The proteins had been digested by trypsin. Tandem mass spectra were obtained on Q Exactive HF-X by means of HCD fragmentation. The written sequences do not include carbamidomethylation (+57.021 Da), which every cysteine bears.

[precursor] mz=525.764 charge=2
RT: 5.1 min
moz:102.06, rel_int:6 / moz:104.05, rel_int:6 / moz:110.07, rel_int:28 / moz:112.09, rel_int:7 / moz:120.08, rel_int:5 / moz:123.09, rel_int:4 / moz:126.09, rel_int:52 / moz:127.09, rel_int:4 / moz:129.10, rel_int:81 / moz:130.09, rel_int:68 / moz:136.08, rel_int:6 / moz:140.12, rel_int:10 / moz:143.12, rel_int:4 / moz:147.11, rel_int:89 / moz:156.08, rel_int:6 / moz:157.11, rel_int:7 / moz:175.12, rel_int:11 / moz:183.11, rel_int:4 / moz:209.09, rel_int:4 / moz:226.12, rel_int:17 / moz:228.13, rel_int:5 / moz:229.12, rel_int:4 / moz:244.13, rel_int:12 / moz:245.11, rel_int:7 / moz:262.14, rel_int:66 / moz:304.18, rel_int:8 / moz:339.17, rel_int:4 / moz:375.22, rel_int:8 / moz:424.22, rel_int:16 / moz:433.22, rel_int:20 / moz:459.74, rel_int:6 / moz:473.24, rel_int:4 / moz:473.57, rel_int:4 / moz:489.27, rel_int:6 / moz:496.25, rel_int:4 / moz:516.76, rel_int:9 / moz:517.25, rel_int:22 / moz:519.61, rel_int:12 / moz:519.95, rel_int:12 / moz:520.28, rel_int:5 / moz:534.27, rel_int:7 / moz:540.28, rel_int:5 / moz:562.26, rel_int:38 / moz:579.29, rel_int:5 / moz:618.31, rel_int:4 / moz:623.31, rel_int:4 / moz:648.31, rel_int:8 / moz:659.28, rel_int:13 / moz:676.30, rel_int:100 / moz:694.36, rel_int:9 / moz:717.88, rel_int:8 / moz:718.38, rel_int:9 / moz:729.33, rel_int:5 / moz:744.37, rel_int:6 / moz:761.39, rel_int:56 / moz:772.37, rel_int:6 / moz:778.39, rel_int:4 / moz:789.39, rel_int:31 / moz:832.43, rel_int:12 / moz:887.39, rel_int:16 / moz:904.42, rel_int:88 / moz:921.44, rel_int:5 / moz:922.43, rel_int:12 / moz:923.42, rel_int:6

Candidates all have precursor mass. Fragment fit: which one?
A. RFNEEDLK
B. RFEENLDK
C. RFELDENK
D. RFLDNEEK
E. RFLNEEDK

It is B, RFEENLDK.

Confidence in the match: confident
Annotated peaks: 102.06 -> E immonium, 112.09 -> R-17 immonium, 120.08 -> F immonium, 129.10 -> y1-18, 130.09 -> y1-17, 147.11 -> y1, 228.13 -> int(NL), 229.12 -> int(LD), 244.13 -> y2-18, 245.11 -> y2-17, 262.14 -> y2, 304.18 -> b2, 375.22 -> y3, 433.22 -> b3, 489.27 -> y4, 516.76 -> precursor-18^2, 517.25 -> precursor-17^2, 534.27 -> a4, 562.26 -> b4, 618.31 -> y5, 648.31 -> a5, 659.28 -> b5-17, 676.30 -> b5, 761.39 -> a6, 789.39 -> b6, 887.39 -> b7-17, 904.42 -> b7